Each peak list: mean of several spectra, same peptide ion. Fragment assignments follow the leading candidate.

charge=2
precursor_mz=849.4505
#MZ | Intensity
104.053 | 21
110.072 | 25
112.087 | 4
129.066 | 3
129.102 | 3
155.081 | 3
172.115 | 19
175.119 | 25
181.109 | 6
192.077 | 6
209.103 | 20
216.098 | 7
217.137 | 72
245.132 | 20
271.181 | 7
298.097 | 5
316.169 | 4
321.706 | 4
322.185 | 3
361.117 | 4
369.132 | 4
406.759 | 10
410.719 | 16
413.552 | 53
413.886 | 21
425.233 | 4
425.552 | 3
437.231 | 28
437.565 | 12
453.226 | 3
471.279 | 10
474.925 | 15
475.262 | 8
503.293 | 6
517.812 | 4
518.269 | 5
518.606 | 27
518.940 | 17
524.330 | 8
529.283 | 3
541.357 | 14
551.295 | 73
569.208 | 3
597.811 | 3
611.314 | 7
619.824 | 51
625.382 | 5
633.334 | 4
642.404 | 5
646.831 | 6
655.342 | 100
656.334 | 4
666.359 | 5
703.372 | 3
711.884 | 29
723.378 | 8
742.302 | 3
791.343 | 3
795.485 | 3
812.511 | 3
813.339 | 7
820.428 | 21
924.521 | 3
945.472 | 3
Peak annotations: y1 at 175.119, y4 at 541.357, y5 at 642.404, y7 at 812.511, y7^2 at 406.759, y8^2 at 471.279, y9^2 at 551.295, y10^2 at 619.824, y11^2 at 655.342, y12^2 at 711.884, y4-17 at 524.330, y5-17 at 625.382, y7-17 at 795.485, y8-17 at 924.521, y10-17^2 at 611.314, y11-17^2 at 646.831, y12-17^2 at 703.372, AH-28 internal at 181.109, AH internal at 209.103, HC(cam) internal at 298.097, LAH internal at 322.185, C(cam)EA internal at 361.117, AHC(cam) internal at 369.132, imm M at 104.053, imm H at 110.072, imm R-17 at 112.087
Leading candidate: KM(ox)LAHC(cam)EAVTPIRR, very high, 99%
Elemental formula: C71H124N24O20S2; Theoretical neutral mass: 1696.8865 Da; Share of listed intensity explained: 51%; Bond coverage: 9 of 13; Taxon: Escherichia coli

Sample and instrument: The sample was obtained from Escherichia coli. Fragmentation: HCD.